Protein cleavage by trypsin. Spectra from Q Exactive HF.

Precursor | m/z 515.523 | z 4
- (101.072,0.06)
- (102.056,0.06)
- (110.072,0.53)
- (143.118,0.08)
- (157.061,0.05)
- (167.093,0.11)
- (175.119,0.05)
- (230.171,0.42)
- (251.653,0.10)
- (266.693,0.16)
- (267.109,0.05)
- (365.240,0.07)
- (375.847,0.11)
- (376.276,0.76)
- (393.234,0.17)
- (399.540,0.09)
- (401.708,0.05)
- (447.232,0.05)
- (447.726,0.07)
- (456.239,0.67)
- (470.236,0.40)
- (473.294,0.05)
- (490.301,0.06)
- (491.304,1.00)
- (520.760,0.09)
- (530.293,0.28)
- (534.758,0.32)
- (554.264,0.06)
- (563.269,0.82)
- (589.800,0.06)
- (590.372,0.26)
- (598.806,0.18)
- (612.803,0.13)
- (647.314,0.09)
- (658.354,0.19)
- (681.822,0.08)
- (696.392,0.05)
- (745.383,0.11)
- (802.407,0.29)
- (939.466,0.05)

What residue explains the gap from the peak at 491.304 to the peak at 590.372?
The gap amounts to 99.068; the matching residue is valine (V) at residue mass 99.068.

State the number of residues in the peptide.
Number of residues: 15.

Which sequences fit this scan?
  [+229.1629]-YHQSGHEGVSSAVDK[+229.1629] | 0.99

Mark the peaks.
101.072 imm(Q), 102.056 imm(E), 110.072 imm(H), 230.171 cleaved tag, 267.109 int HE, 365.240 a1, 375.847 b8(3+), 376.276 y1, 393.234 b1, 401.708 b5(2+), 470.236 b6(2+), 473.294 y2-H2O, 491.304 y2, 530.293 b2, 534.758 b7(2+), 554.264 b8-H2O(2+), 563.269 b8(2+), 590.372 y3, 612.803 b9(2+), 647.314 b10-H2O(2+), 658.354 b3, 745.383 b4, 802.407 b5, 939.466 b6

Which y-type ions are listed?
y1, y2 and y3.

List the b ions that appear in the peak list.
b1, b2, b3, b4, b5, b6, b7, b8 and b9.

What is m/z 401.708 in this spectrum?
That peak, m/z 401.708, is b5(2+): the first 5 residues (YHQSG), charge 2+.

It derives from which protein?
CD151 antigen (Cd151, O35566), residues 134 to 148.